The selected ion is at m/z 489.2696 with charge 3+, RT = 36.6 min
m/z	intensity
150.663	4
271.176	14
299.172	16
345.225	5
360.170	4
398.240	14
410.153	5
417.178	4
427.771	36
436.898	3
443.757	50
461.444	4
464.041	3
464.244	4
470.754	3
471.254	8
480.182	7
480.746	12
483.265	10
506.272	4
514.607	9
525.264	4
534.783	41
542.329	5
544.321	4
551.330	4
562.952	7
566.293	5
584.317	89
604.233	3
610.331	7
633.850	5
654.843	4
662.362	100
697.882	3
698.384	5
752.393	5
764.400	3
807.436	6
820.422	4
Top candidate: AAGVVGAGGAGFPAHVK (99%)
Chemical formula: C66H104N20O18
Theoretical neutral mass: 1464.7837 Da
Share of listed intensity explained: 59%
Precursor neutral mass: 1464.787 Da
What each peak is: 271.176 = a4, 299.172 = b4, 398.240 = b5, 470.754 = y10^2, 483.265 = parent-H2O^3, 506.272 = y11^2, 534.783 = y12^2, 551.330 = y5, 584.317 = y13^2, 633.850 = y14^2, 662.362 = y15^2, 697.882 = y16^2, 698.384 = y16^2 isotope

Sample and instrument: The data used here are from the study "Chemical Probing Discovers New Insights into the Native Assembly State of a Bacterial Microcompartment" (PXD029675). Biological source: Salmonella enterica subsp. enterica serovar Typhimurium str. LT2. Conditions of this sample: strain: LT2; treatment: DSSO cross-linker. Enzymatic digestion was performed using trypsin. Setup: Orbitrap Fusion Lumos, CID.